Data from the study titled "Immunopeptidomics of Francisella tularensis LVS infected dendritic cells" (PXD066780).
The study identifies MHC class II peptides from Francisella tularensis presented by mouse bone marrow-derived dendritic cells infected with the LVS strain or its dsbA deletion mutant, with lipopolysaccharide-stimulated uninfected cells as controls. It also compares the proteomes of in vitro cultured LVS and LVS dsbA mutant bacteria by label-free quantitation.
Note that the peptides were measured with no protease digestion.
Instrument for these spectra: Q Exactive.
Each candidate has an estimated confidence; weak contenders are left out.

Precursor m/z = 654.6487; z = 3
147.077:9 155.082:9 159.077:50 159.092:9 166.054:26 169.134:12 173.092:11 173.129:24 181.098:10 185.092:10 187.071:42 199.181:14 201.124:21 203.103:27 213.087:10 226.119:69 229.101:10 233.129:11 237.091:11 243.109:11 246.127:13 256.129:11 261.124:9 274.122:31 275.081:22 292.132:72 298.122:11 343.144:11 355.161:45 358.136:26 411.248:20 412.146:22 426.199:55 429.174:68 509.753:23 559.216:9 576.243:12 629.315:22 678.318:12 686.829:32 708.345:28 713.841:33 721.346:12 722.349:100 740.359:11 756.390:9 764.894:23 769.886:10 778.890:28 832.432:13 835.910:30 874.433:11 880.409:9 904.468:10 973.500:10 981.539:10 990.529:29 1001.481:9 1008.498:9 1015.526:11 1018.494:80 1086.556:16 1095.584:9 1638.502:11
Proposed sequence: DAGNAFKKADPQEAINC[Carbamidomethyl]L - 99%
Modifications: carbamidomethylation on C17; Molecular formula: C83H132N24O29S; Theoretical neutral mass: 1960.9313 Da; Bond coverage: 10 of 17; Protein match: Alpha-soluble NSF attachment protein (Napa, Q9DB05); Protein positions: 87-104; Order not fixed by the main ion series: D1-A2, G3-N4, A9-D10, P11-E13, C17-L18
Fragment matches: 159.077 [a_2]; 185.092 [int DP-CO]; 187.071 [b_2]; 213.087 [int DP]; 226.119 [int PQ]; 243.109 [int AGN]; 274.122 [y_2-H2O]; 275.081 [int NC[Carbamidomethyl]]; 292.132 [y_2]; 355.161 [int PQE]; 358.136 [b_4]; 412.146 [b_5-NH3]; 426.199 [int PQEA]; 429.174 [b_5]; 509.753 [b_10²⁺]; 559.216 [b_6-NH3]; 576.243 [b_6]; 678.318 [b_13-NH3²⁺]; 686.829 [b_13²⁺]; 713.841 [b_14-NH3²⁺]; 722.349 [b_14²⁺]; 769.886 [b_15-H2O²⁺]; 778.890 [b_15²⁺]; 832.432 [b_8]; 835.910 [b_16²⁺]; 1018.494 [b_10]